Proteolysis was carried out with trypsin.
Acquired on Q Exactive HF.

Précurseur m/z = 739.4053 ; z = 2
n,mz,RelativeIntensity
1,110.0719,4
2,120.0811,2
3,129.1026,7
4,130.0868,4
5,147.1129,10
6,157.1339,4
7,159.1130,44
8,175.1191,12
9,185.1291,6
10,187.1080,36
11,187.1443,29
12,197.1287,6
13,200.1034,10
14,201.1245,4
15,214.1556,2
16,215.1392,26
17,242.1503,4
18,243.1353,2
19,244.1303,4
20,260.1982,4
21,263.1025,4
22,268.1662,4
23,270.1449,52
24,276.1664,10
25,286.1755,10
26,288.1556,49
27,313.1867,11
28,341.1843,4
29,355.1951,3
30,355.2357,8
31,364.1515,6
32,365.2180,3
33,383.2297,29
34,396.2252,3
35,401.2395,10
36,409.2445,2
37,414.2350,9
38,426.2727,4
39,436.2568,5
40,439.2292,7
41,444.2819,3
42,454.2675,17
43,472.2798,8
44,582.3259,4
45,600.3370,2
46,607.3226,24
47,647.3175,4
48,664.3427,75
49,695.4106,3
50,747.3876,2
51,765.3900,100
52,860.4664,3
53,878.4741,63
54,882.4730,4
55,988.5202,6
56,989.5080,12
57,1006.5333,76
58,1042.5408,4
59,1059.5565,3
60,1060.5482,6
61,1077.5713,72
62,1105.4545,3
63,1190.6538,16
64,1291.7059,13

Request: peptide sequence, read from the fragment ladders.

The precursor at m/z 739.4053 with charge 2+ has a neutral mass of 1476.796 Da.

Take water plus a proton (19.018) as the start and read the y series from the C-terminus:
y1 175.1191: +156.1013 = R
y2 276.1664: +101.0473 = T
y3 439.2292: +163.0628 = Y
y5 607.3226: +168.0934 = possibly A + P (order not shown)
y6 664.3427: +57.0201 = G
y7 765.3900: +101.0473 = T
y8 878.4741: +113.0841 = L/I
y9 1006.5333: +128.0592 = Q
y10 1077.5713: +71.0380 = A
y11 1190.6538: +113.0825 = L/I
y12 1291.7059: +101.0521 = T
Remainder from the last y ion to MH+: 186.10 = possibly W, or S + V (order not shown)

b series | from N-terminus | start H+ (1.007):
b2 187.1080: +186.1007 = possibly S + V (order not shown)
b3 288.1556: +101.0476 = T
b4 401.2395: +113.0839 = L/I
b5 472.2798: +71.0403 = A
b6 600.3370: +128.0572 = Q

Result: [186.1007]TLAQLTG[168.0934]YTR, incomplete where a mass is shown. L = Leu or Ile.

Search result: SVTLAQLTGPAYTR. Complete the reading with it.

SV accounts for the 186.1007 gap (calc. 186.100).
PA accounts for the 168.0934 gap (calc. 168.090).
Calculated mass 1476.794 Da; observed 1476.796 Da.

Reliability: very high, 99%
Labelled peaks:
- y7, 765.3900
- y9, 1006.5333
- y6, 664.3427
- y10, 1077.5713
- y8, 878.4741
- b3-H2O, 270.1449
- b3, 288.1556
- a2, 159.1130
- b2, 187.1080
- b4-H2O, 383.2297
- internal TL-CO, 187.1443
- internal TL, 215.1392
- y5, 607.3226
- b5-H2O, 454.2675
- y11, 1190.6538
- y12, 1291.7059
- y9-NH3, 989.5080
- y1, 175.1191
- internal LAQ, 313.1867
- y2, 276.1664
- internal TLA, 286.1755
- internal AQ, 200.1034
- b4, 401.2395
- internal TLAQ, 414.2350
- b5, 472.2798
- y3, 439.2292
- y9-H2O, 988.5202
- y10-NH3, 1060.5482
- internal TL-H2O, 197.1287
- internal LA, 185.1291
- internal LAQL, 426.2727
- b6-H2O, 582.3259
- internal TLA-H2O, 268.1662
- y6-NH3, 647.3175
- internal QL, 242.1503
- internal VT, 201.1245
- internal LA-CO, 157.1339
- y8-H2O, 860.4664
- y10-H2O, 1059.5565
- a5, 444.2819
- b7-H2O, 695.4106
- b6, 600.3370
- internal QL-CO, 214.1556